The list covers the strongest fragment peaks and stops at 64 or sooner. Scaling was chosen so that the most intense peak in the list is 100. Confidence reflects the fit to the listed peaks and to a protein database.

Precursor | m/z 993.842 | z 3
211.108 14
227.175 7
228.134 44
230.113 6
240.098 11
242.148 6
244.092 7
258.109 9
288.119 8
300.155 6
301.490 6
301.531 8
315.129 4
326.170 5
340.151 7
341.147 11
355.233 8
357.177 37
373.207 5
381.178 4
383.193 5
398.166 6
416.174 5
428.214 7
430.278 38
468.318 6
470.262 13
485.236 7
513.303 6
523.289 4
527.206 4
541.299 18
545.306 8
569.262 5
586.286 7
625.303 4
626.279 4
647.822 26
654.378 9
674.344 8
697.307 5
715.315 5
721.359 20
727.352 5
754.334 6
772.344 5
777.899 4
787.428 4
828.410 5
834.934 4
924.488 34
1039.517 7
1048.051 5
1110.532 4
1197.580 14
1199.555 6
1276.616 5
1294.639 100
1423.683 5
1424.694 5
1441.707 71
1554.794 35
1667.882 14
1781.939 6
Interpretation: NLEQTGEIADGALLIFPSADHIEDAALR
Probability: 99%
Formula: C130H207N35O45; Matched intensity: 81%; Bond coverage: 18 of 27; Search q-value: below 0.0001; Measured neutral mass: 2978.504 Da; Order not fixed by the main ion series: N1-L2, G6-E7, A9-A12, S18-A19, A25-R28
What each peak is: b2-NH3 = 211.108, int. LL = 227.175, b2 = 228.134, int. QT = 230.113, int. EQ-H2O = 240.098, int. GAL = 242.148, int. ADG = 244.092, int. EQ = 258.109, int. TGE = 288.119, int. GEI = 300.155, int. ADGA = 315.129, b3-NH3 = 340.151, int. GALL = 355.233, b3 = 357.177, int. EQTG = 416.174, y4 = 430.278, b4 = 485.236, y5 = 545.306, b5-NH3 = 569.262, b5 = 586.286, b6-H2O = 625.303, b6-NH3 = 626.279, y12++ = 647.822, y6 = 674.344, y13++ = 721.359, b7-H2O = 754.334, b7 = 772.344, y14++ = 777.899, y7 = 787.428, y8 = 924.488, y9 = 1039.517, y20++ = 1048.051, y11 = 1197.580, b12 = 1199.555, y12-H2O = 1276.616, y12 = 1294.639, y13-H2O = 1423.683, y13-NH3 = 1424.694, y13 = 1441.707, y14 = 1554.794, y15 = 1667.882

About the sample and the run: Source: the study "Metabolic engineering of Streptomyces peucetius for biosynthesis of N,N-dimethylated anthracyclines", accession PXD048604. Source species: Streptomyces peucetius subsp. caesius. Protein digestion was performed with trypsin. The spectra come from Q Exactive HF, and fragmentation was by HCD.